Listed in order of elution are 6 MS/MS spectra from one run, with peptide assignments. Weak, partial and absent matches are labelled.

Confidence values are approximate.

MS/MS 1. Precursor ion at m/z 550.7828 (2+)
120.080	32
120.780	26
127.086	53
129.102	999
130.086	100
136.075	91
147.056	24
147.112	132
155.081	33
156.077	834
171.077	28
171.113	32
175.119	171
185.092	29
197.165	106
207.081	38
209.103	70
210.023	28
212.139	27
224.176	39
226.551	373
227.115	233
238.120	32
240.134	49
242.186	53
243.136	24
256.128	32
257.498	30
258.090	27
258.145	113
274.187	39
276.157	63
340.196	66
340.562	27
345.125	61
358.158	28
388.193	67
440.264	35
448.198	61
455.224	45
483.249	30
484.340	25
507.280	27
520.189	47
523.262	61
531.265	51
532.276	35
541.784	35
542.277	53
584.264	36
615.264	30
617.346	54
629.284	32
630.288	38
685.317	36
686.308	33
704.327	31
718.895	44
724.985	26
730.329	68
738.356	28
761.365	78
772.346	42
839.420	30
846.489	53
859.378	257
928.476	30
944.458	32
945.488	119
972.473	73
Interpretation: KLSSTEDIAH, 99%
Intensity explained: 34% | Bonds covered: 9 of 9 | Peptide ends: one end was not made by the enzyme | Order not shown by the fragments: none
Annotated peaks: y1 = 156.077; y2 = 227.115; y3 = 340.196; y4 = 455.224; y5 = 584.264; y6 = 685.317; y7 = 772.346; y8 = 859.378; y9 = 972.473; b2 = 242.186; b7 = 761.365; b9 = 945.488; y2-H2O = 209.103; b2-H2O = 224.176; int EDI = 358.158

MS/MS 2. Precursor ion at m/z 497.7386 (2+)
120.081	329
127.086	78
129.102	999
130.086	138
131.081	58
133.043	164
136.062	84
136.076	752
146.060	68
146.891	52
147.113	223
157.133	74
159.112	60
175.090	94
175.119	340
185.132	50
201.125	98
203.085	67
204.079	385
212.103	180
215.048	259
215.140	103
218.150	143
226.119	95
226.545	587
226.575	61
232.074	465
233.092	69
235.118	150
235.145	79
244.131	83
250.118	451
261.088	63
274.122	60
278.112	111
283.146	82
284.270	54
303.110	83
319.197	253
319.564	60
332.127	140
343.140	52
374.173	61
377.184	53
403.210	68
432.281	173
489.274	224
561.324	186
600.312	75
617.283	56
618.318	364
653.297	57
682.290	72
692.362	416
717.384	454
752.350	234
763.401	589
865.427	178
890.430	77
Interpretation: AC[Carbamidomethyl]AMEITAK, 99%
Intensity explained: 41% | Bonds covered: 7 of 8 | Peptide ends: one end was not made by the enzyme | Order not shown by the fragments: A1-C2
Annotated peaks: y1 = 147.113; y2 = 218.150; y3 = 319.197; y4 = 432.281; y5 = 561.324; y6 = 692.362; y7 = 763.401; b2 = 232.074; b3 = 303.110; y1-H2O = 129.102; y1-NH3 = 130.086; y2-NH3 = 201.125; a2 = 204.079; int AME = 332.127; int MEI = 374.173; immonium C(cam) = 133.043

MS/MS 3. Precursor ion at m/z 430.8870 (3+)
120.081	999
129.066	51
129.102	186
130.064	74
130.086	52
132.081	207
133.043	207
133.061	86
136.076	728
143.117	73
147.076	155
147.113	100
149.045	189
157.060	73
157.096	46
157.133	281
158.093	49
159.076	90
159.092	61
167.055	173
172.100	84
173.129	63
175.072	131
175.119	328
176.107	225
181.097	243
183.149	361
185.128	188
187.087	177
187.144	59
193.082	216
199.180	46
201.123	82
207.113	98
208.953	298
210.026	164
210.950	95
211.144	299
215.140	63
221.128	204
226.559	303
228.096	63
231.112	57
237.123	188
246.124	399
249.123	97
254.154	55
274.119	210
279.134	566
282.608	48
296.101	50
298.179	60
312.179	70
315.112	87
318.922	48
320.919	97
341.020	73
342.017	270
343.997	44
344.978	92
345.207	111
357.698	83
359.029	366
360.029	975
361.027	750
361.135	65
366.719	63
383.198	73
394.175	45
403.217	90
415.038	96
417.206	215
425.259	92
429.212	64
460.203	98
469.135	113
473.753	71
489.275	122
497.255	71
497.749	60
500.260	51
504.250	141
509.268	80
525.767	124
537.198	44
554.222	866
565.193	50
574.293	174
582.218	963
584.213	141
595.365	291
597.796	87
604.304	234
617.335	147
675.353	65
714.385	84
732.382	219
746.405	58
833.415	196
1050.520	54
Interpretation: SWALTGADGREK, 80%; else something else, 20%
Annotated peaks: y1 = 147.113; y4 = 489.275; y5 = 604.304; y6 = 675.353; y8 = 833.415; y8^2 = 417.206; y9^2 = 473.753; y10^2 = 509.268; b2 = 274.119; y1-H2O = 129.102; y1-NH3 = 130.086; y10-H2O^2 = 500.260; a2 = 246.124; immonium W = 159.092

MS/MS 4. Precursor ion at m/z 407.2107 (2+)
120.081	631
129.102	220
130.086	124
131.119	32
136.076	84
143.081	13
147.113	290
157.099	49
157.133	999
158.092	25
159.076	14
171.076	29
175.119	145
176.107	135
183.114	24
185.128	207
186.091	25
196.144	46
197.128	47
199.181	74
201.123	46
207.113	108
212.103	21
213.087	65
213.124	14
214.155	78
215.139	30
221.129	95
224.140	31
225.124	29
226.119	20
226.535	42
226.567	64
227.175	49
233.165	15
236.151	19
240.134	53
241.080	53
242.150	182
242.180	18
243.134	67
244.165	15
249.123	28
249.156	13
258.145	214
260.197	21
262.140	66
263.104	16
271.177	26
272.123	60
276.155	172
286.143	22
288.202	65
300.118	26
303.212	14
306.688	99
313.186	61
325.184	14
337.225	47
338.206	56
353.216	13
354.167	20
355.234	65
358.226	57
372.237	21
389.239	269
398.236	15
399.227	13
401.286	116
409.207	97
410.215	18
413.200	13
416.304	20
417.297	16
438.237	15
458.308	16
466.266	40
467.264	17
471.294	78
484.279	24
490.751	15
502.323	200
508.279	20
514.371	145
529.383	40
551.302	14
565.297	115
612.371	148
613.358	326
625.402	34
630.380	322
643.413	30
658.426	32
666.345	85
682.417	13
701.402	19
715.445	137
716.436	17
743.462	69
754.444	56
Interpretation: FTGVFDK, 90%
Intensity explained: 22% | Bonds covered: 6 of 6 | Peptide ends: one end was not made by the enzyme | Order not shown by the fragments: none
Annotated peaks: y1 = 147.113; y2 = 262.140; y3 = 409.207; y4 = 508.279; y5 = 565.297; y6 = 666.345; b2 = 249.123; y1-H2O = 129.102; y1-NH3 = 130.086; a2 = 221.129; immonium F = 120.081

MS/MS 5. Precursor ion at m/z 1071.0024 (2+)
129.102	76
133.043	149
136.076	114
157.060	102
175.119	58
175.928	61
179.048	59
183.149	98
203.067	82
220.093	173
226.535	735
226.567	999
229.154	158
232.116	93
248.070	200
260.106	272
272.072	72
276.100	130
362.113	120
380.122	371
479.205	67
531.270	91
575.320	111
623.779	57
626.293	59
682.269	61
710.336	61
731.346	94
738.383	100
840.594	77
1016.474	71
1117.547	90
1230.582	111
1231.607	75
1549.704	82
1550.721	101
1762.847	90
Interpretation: KTMTIYYDTLM[Oxidation]TAIVC[Carbamidomethyl]SN, 90%
Intensity explained: 23% | Bonds covered: 5 of 17 | Peptide ends: one end was not made by the enzyme | Order not shown by the fragments: K1-I5, Y7-D8, T9-V15, S17-N18
Annotated peaks: y2 = 220.093; y3 = 380.122; b5 = 575.320; b6 = 738.383; b8 = 1016.474; y2-NH3 = 203.067; y3-H2O = 362.113; immonium C(cam) = 133.043; immonium Y = 136.076

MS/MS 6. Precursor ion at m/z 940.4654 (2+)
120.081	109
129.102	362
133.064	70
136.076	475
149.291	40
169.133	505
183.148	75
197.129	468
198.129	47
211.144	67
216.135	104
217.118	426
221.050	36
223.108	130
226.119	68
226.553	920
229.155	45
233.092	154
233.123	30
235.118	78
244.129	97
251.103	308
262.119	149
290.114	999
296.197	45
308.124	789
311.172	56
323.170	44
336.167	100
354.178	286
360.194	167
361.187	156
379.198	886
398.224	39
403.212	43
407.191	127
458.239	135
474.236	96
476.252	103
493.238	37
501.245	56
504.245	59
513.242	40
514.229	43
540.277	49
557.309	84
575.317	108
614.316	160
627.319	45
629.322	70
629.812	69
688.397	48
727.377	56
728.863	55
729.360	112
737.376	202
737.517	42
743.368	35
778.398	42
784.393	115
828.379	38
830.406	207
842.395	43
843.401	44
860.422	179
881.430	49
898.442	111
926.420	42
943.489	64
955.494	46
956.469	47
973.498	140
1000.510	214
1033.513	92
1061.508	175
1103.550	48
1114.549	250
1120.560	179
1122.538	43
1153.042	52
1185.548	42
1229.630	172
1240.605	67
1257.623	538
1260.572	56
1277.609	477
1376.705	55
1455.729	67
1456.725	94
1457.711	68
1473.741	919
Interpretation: YSGVPVYNGLTDLFHPT, 99%
Intensity explained: 62% | Bonds covered: 13 of 16 | Peptide ends: one end was not made by the enzyme | Order not shown by the fragments: Y1-S2, D12-L13, P16-T17
Annotated peaks: y2 = 217.118; y3 = 354.178; y4 = 501.245; y6 = 729.360; y7 = 830.406; y8 = 943.489; y9 = 1000.510; y10 = 1114.549; y11 = 1277.609; y13 = 1473.741; y13^2 = 737.376; b2 = 251.103; b3 = 308.124; b4 = 407.191; b5 = 504.245; y3-H2O = 336.167; y13-H2O = 1455.729; y13-NH3^2 = 728.863; y14-NH3^2 = 778.398; b2-H2O = 233.092; b3-H2O = 290.114; a2 = 223.108; a4 = 379.198; a5 = 476.252; int VP-CO = 169.133; int VP = 197.129; int SGV-H2O = 226.119; int HP = 235.118; int SGV = 244.129; int VPV = 296.197; int PVY = 360.194; int PVYN = 474.236; immonium F = 120.081; immonium Y = 136.076; y13-H2O+i = 1456.725

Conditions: organism=Fervidobacterium changbaicum. Recorded for this sample: strain: CBS-1; genome: CP026721. Proteins were cut into peptides with trypsin. Spectra from Orbitrap Exploris 480.